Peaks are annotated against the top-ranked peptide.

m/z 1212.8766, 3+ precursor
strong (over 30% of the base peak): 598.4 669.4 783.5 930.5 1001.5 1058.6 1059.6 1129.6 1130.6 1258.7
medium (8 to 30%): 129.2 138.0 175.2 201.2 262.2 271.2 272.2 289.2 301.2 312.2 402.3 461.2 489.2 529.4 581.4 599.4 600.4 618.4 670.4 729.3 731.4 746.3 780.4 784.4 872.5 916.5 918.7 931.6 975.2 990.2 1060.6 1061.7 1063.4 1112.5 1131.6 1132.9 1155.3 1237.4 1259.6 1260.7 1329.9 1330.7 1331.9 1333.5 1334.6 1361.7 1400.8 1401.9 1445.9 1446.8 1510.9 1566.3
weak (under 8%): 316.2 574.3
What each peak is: y1 +R at 175.2; y2 +N at 289.2; y3 +I at 402.3; y5 +PV at 598.4; y6 +A at 669.4; y7 +N at 783.5; y8 +F at 930.5; y9 +A at 1001.5; y10 +G at 1058.6; y11 +A at 1129.6; y12 +E at 1258.7; y14 +AA at 1400.8; y27(2+) at 1445.9; b3 +GVN at 271.2; b5 +FA at 489.2; b6 +E at 618.4; b12 at 1333.5; b18(2+) at 990.2; y5-NH3 at 581.4; b7-H2O at 729.3; b17-H2O(2+) at 916.5; a2 at 129.2; y5 isotope at 599.4; y6 isotope at 670.4; y7 isotope at 784.4; y8 isotope at 931.6; y10 isotope at 1059.6; y11 isotope at 1130.6; y12 isotope at 1259.6; b12 isotope at 1334.6; y14 isotope at 1401.9
Candidates: {"GVNFAEEPMRSDSENGEEEEAAEAGAFNAPVINR": "very strong, 99%"}
Elemental formula: C151H230N44O59S | Mass error: +0.3 ppm | Share of listed intensity explained: 66% | Protein match: cAMP-dependent protein kinase type II-beta regulatory subunit (Prkar2b, P31324) | Location: 73-106 | Observed mass: 3635.608 Da | Order taken from the database: G1-N3, F4-A5, P8-D12, S13-E18, P30-V31

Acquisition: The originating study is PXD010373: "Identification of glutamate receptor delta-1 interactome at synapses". The sample material stems from Mus musculus. Conditions of this sample: strain: Swiss; material: brain synaptic membrane fraction; time: postnatal day 15; extract: immunoprecipitation, on-bead tryptic digest. The enzyme used for digestion was trypsin. Mass spectrometer Orbitrap Fusion Lumos, fragmentation HCD. Fragment tolerance: 0.5 m/z.